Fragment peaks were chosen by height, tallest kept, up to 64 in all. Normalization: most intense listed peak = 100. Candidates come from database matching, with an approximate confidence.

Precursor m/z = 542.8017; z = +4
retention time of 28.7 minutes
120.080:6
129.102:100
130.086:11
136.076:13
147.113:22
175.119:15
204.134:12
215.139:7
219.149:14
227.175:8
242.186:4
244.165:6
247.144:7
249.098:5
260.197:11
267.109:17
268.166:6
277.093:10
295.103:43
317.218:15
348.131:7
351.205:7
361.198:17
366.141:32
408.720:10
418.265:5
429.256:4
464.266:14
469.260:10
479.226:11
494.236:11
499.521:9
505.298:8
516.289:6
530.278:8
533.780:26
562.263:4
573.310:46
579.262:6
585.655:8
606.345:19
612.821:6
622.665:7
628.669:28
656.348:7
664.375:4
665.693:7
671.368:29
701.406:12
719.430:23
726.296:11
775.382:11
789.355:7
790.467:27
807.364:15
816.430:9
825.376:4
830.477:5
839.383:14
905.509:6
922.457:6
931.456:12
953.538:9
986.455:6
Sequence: [+43.0058]-IKEDRPITIKDDKGNLNR
Certainty: 98%
Mods: carbamylation on the N-terminus; Formula: C91H158N30O31; Error: +3.1 ppm; Explained intensity: 34%
Peak assignments:
129.102 a1
175.119 y1
268.166 b2-NH3
351.205 y6^2
408.720 y7^2
516.289 y4
530.278 y9^2
573.310 y5
585.655 y15^3
628.669 y16^3
671.368 y17^3
701.406 y6
816.430 y7
931.456 y8

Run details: The analysed material came from Homo sapiens. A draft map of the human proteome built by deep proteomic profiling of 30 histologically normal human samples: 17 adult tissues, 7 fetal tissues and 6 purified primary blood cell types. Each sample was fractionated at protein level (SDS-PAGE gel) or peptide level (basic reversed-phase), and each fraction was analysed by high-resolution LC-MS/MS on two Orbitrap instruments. Conditions of this sample: clinical group: histologically normal; time: fetal; material: ovary; extract: basic reversed-phase peptide fractionation; method: basic reversed-phase fractionation, LTQ Orbitrap Elite; fraction: 18. Digestion of the proteins employed trypsin. Frag. method: HCD.